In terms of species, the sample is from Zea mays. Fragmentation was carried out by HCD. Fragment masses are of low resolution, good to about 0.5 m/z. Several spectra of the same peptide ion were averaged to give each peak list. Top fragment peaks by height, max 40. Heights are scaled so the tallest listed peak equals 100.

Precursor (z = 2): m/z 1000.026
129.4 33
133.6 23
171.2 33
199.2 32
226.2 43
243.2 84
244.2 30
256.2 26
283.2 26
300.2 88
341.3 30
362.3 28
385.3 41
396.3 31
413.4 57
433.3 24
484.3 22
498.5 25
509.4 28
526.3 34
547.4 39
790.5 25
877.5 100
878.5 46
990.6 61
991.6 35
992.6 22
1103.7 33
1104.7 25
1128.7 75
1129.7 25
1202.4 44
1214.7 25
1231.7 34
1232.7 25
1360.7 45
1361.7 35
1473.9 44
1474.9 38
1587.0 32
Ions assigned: 362.3 y3 +TNK, 433.3 y4 +A, 547.4 y5 +N, 790.5 y7 +NE, 877.5 y8 +S, 990.6 y9 +I, 1103.7 y10 +L, 1231.7 y11 +Q, 1360.7 y12 +E, 1473.9 y13 +L, 1587.0 y14 +L, 243.2 b2 +NQ, 300.2 b3 +G, 413.4 b4 +L, 526.3 b5 +L, 1214.7 y11-NH3, 226.2 b2-NH3, 283.2 b3-NH3, 396.3 b4-NH3, 509.4 b5-NH3, 385.3 a4, 498.5 a5, 878.5 y8 iso1, 1232.7 y11 iso1, 1361.7 y12 iso1, 1474.9 y13 iso1
Best match: NQGLLLEQLISNENATNK
Confidence: firm
Modified residues: none
Formula: C84H143N25O31
Bonds covered: 13 of 17
Stretches of unproven order: N1-Q2, N12-E13, T16-K18